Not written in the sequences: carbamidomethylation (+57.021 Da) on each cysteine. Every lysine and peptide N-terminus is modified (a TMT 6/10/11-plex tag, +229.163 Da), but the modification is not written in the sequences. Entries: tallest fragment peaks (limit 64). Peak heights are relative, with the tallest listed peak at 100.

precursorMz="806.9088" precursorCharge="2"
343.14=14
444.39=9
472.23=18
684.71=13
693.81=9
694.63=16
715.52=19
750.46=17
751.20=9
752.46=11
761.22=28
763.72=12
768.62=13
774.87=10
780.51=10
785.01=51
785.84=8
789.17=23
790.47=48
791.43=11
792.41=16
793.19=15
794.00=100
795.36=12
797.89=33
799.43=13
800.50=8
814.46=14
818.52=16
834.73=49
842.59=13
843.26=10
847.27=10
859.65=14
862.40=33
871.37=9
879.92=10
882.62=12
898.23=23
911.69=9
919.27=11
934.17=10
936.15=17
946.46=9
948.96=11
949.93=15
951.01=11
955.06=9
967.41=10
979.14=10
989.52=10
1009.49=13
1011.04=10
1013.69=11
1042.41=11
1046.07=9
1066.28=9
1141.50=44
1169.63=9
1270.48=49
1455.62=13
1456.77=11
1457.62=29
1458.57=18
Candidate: LEGWFFCTPAR (confidence 0.99)
Mods: only the fixed ones | Molecular formula: C73[13C]4H110N17[15N]O18S | Precursor mass error: -2.5 ppm | Intensity explained: 23% | Cleavages seen: 6 of 10 | Protein match: Sphingolipid delta(4)-desaturase/C4-monooxygenase DES2 (DEGS2, Q6QHC5) | Organism: Homo sapiens
Peak annotations: y3 or b1 343.14, a2 or y4 444.39, b2 472.23, y6 751.20, precursor-H2O++ 797.89, b5 862.40, y7 898.23, b6 1009.49, y9 1141.50, b7 1169.63, y10 1270.48

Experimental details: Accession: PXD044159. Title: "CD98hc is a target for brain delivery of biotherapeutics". Sample origin: Homo sapiens. Digestion was done with trypsin. Run on Orbitrap Fusion, fragmented with CID. Fragment tolerance: 0.5 m/z.